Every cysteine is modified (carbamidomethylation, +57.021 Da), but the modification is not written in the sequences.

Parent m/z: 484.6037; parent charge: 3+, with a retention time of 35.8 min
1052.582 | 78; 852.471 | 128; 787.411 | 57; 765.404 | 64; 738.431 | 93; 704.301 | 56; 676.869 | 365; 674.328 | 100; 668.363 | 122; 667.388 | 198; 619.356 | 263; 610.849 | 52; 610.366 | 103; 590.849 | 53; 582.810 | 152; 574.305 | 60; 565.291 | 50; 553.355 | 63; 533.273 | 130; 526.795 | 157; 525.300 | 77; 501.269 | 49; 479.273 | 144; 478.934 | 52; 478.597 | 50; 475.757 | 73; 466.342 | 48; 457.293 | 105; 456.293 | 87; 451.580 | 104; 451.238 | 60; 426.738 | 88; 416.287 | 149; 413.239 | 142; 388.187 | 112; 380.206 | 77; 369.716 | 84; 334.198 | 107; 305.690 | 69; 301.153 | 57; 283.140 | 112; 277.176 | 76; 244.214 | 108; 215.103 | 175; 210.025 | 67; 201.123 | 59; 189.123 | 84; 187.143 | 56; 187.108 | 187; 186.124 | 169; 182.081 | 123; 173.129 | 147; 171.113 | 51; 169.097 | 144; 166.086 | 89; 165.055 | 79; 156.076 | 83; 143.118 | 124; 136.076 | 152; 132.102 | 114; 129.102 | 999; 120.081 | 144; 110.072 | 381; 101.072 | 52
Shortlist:
1. VDGKSINAGGHKVGL [99%]
PTMs: none
Formula: C62H106N20O20
Monoisotopic mass: 1450.7892 Da
Error: +0.0 ppm
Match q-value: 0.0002
Protein's organism: Homo sapiens
Neutral mass: 1450.789 Da
Order taken from the database: S5-I6
Peak annotations: y1 = 132.10, y2 = 189.12, y4 = 416.29, y5 2+ = 277.18, y6 = 610.37, y6 2+ = 305.69, y7 = 667.39, y7 2+ = 334.20, y8 = 738.43, y8 2+ = 369.72, y9 = 852.47, y9 2+ = 426.74, y11 = 1052.58, y11 2+ = 526.80, y12 2+ = 590.85, y13 2+ = 619.36, y13 3+ = 413.24, y14 2+ = 676.87, y14 3+ = 451.58, b2 = 215.10, b12 2+ = 582.81, y2-H2O = 171.11, y13-NH3 2+ = 610.85, a2 = 187.11, precursor-H2O 3+ = 478.60, precursor-NH3 3+ = 478.93, internal SI-CO = 173.13, internal GK = 186.12, internal SI = 201.12, internal DGK = 301.15, internal GGHK = 380.21, imm. H = 110.07

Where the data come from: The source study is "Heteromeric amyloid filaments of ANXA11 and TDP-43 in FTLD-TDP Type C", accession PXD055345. Species: Homo sapiens. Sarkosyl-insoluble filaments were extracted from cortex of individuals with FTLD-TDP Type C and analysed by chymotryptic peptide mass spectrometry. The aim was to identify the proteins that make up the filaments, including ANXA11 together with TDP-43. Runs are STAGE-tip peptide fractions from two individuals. Experimental condition: material: prefrontal cortex, sarkosyl-insoluble filament extract; clinical group: FTLD-TDP type C; extract: sarkosyl-insoluble, chymotrypsin digest; fraction: 3. The proteins underwent chymotrypsin digestion. MS2 spectra: HCD, acquired on Q Exactive Plus.